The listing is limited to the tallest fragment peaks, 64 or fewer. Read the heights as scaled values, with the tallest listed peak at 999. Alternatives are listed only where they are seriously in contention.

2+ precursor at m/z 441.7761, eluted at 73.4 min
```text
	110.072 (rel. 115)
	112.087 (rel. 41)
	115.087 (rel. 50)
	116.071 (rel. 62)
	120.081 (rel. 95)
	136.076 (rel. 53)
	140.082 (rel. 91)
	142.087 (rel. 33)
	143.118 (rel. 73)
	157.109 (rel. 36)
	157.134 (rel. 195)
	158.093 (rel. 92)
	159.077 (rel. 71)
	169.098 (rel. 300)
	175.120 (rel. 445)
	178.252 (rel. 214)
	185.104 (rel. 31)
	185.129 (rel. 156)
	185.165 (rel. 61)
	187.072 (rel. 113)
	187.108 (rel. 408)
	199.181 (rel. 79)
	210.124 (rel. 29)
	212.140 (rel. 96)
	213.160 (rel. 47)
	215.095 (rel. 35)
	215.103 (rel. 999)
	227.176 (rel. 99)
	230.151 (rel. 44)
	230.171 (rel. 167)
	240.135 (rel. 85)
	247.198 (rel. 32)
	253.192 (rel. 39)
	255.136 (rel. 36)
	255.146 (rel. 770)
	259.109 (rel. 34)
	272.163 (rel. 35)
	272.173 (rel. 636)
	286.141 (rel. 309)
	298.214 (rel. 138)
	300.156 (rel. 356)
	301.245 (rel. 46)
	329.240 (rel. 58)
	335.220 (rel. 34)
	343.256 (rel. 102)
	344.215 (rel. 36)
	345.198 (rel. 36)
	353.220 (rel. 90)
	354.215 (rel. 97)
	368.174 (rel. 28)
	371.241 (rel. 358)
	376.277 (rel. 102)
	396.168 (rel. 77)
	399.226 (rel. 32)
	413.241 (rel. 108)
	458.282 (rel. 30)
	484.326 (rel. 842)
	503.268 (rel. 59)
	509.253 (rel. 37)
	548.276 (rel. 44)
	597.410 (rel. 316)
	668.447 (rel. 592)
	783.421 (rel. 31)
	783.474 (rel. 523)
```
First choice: VDALLVPR
Assignment confidence: 99%
Chemical formula: C40H71N11O11 | Monoisotopic mass: 881.5335 Da | Mass error: +4.7 ppm | Share of listed intensity explained: 76% | Bond coverage: 7 of 7 | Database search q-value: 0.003 | Source protein: Dinitrogenase iron-molybdenum cofactor biosynthesis protein (Dhaf_1982, B8FRA7) | Measured neutral mass: 881.538 Da | Order not shown by the fragments: none
Identified fragments: 112.087: immonium R-NH3, 157.109: y1-H2O, 157.134: internal AL-CO, 158.093: y1-NH3, 159.077: internal DA-CO, 175.120: y1, 185.129: internal AL, 185.165: internal LV-CO, 187.072: internal DA, 187.108: a2, 199.181: internal LL-CO, 213.160: internal LV, 215.103: b2, 227.176: internal LL, 255.146: y2-NH3, 272.173: y2, 286.141: b3, 298.214: internal ALL, 300.156: internal DAL, 354.215: y3-NH3, 371.241: y3, 399.226: b4, 413.241: internal DALL, 484.326: y4, 597.410: y5, 668.447: y6, 783.474: y7

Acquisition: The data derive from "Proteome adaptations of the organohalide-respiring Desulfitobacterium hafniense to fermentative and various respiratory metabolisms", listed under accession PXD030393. The sample originates from Desulfitobacterium hafniense DCB-2. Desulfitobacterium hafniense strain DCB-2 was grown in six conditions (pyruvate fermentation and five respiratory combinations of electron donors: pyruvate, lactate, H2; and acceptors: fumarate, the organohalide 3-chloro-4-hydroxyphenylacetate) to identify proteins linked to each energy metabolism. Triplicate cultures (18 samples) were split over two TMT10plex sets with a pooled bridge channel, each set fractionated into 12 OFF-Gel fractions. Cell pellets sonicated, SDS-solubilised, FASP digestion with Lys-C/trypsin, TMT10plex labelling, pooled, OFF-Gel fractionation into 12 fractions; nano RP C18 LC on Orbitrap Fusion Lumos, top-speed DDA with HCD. Protease: trypsin. Acquisition: HCD on Orbitrap Fusion Lumos.